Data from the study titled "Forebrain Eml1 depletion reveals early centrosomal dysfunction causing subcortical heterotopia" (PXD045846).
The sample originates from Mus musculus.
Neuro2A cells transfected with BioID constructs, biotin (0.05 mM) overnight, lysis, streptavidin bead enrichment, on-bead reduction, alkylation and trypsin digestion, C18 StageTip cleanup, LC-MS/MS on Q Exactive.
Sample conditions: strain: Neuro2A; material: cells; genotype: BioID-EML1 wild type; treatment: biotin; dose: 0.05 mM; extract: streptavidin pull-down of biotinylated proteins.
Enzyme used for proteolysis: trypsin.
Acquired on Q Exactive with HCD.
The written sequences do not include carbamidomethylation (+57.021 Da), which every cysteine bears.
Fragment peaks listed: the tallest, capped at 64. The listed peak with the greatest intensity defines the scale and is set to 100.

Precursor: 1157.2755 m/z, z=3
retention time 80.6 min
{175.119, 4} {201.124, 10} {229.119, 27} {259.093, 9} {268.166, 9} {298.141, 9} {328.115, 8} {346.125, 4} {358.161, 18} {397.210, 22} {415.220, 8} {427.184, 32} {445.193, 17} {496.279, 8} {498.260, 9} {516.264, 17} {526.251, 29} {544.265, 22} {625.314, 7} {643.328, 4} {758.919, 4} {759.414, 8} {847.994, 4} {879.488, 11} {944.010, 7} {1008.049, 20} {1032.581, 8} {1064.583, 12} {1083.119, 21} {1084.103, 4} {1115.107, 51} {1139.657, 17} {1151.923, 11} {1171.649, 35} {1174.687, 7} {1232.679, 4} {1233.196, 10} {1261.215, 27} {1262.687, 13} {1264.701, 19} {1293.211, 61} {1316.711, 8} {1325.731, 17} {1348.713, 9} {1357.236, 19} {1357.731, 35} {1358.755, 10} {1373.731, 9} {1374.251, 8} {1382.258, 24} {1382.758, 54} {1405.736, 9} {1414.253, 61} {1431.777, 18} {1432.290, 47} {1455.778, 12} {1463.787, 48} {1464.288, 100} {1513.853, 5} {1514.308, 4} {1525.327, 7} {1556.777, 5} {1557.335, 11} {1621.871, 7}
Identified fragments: y(1) +R 175.12; y(10) 1174.69; y(13)++ +NLD 758.92; y(16)++ +AGI 879.49; y(17)++ +E 944.01; y(18)++ +Q 1008.05; y(19)++ +L 1064.58; y(20)++ +T 1115.11; y(21)++ +I 1171.65; y(22)++ +W 1264.70; y(23)++ +G 1293.21; y(24)++ +Q 1357.24; y(25)++ +N 1414.25; y(26)++ +V 1463.79; b(2) +VE 229.12; b(3) +E 358.16; b(4) +S 445.19; b(5) +V 544.27; b(6) +V 643.33; y(19)-CH4SO++ 1032.58; y(21)-CH4SO++ 1139.66; y(24)-NH3++ 1348.71; y(25)-CH4SO++ 1382.26; y(25)-NH3++ 1405.74; y(26)-CH4SO++ 1431.78; b(4)-H2O 427.18; b(5)-H2O 526.25; b(6)-H2O 625.31; a(2) 201.12; a(5) 516.26; int EE 259.09; int EES-H2O 328.12; int EES 346.13; int ESVV 415.22; y(13)++ M+1 759.41; y(24)++ M+1 1357.73; y(25)-CH4SO++ M+1 1382.76; y(26)-CH4SO++ M+1 1432.29; y(26)++ M+1 1464.29
Proposed sequence: VEESVVNQGWITLQEAGINLDRNTLAAM[Oxidation]LIR
Chance of being right: 0.99
Next best: none
Modifications: oxidation on M28
Elemental formula: C150H249N43O49S
Theoretical neutral mass: 3468.8035 Da
Error: +0.3 ppm
Explained intensity: 78%
Bonds covered: 17 of 30
Source protein: Bifunctional ligase/repressor BirA (birA, P06709)
Location: 214-244
Order taken from the database: V1-E2, A16-I18, N19-D21, R22-I30